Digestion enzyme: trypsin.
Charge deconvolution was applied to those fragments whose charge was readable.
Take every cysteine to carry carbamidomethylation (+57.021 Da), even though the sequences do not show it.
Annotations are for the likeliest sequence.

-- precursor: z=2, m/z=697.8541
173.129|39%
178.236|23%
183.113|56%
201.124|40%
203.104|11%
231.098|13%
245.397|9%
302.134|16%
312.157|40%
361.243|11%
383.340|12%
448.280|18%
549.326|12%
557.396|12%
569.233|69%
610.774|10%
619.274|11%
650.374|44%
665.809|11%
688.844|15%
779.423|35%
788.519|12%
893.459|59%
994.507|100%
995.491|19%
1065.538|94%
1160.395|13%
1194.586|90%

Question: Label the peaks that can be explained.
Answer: y3 = 361.243 | y4 = 448.280 | y5 = 549.326 | y6 = 650.374 | y7 = 779.423 | y8 = 893.459 | y9 = 994.507 | y10 = 1065.538 | y11 = 1194.586 | b2 = 201.124 | b2-H2O = 183.113 | b3-H2O = 312.157 | a2 = 173.129 | parent-H2O²⁺ = 688.844 | int(TT) = 203.104 | int(TE) = 231.098 | int(TEA) = 302.134

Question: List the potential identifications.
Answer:
1) VTEATNETTSTLK | 99%

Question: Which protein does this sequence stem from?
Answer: Titin-like (LOC113501661, A0A7E5WD45, Trichoplusia ni), residues 1302 to 1314.

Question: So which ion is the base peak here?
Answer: Peak at m/z 994.507, assigned y9: the last 9 residues (TNETTSTLK), charge 1+.

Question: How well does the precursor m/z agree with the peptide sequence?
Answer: The theoretical m/z is 697.8541, which gives an error of 0.0 ppm.

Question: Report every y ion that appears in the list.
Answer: y3, y4, y5, y6, y7, y8, y9, y10 and y11.